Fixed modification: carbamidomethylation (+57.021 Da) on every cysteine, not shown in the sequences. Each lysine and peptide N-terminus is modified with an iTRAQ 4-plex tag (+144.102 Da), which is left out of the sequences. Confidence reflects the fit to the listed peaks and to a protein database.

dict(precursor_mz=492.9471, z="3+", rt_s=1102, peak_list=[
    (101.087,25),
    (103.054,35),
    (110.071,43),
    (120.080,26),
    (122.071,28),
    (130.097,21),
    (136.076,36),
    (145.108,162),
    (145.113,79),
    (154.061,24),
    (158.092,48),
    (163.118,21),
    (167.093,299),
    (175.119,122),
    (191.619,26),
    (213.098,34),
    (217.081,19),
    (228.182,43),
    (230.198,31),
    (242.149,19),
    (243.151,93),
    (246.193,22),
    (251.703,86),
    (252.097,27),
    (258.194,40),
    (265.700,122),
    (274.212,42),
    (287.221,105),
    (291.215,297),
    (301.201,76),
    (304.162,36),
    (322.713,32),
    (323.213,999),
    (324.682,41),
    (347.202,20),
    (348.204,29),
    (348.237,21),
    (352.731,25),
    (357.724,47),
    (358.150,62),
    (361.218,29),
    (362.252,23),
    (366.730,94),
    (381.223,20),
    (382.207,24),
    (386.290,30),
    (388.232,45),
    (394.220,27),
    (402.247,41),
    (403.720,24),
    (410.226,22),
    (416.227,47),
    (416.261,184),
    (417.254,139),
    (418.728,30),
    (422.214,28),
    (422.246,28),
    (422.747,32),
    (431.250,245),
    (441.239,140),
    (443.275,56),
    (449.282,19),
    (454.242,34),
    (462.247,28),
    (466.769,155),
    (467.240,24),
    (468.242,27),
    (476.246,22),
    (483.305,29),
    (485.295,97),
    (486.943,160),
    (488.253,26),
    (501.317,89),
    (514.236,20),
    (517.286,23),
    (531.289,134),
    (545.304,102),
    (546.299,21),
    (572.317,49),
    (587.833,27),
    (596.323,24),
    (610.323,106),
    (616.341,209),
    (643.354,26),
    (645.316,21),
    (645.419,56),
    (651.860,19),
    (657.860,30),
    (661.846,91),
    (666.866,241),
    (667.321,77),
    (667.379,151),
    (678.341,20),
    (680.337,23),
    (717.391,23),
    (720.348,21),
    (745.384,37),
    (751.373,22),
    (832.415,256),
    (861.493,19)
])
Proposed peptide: LKDSEAELQR
How sure: near certain, 99%
Modifications: only the fixed ones
Calculated mass: 1475.8187 Da
Protein: Septin-7 (SEPTIN7, Q16181)
Residues: 372-381
Measured neutral mass: 1475.819 Da
Fragment matches: cleaved tag (145.108); y1-NH3 (158.092); y1 (175.119); int(SE) (217.081); a1 (230.198); int(LQ) (242.149); b1 (258.194); b2++ (265.700); b3++ (323.213); b4-H2O++ (357.724); b4++ (366.730); int(KD) (388.232); y3 (416.261); b5-H2O++ (422.246); b5++ (431.250); b6++ (466.769); p-H2O+++ (486.943); b7++ (531.289); y4 (545.304); b8++ (587.833); y9++ (610.323); y5 (616.341); b9-NH3++ (643.354); b3 (645.419); b9++ (651.860); y6 (745.384); y7 (832.415); b5 (861.493)

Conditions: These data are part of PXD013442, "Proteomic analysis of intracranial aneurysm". The material is from Homo sapiens. Recorded for this sample: material: brain vessel tissue; groups in itraq mix: control and three intracranial aneurysm subgroups (pooled). Enzymatic digestion was performed using trypsin. Instrument: LTQ Orbitrap; fragmentation: HCD.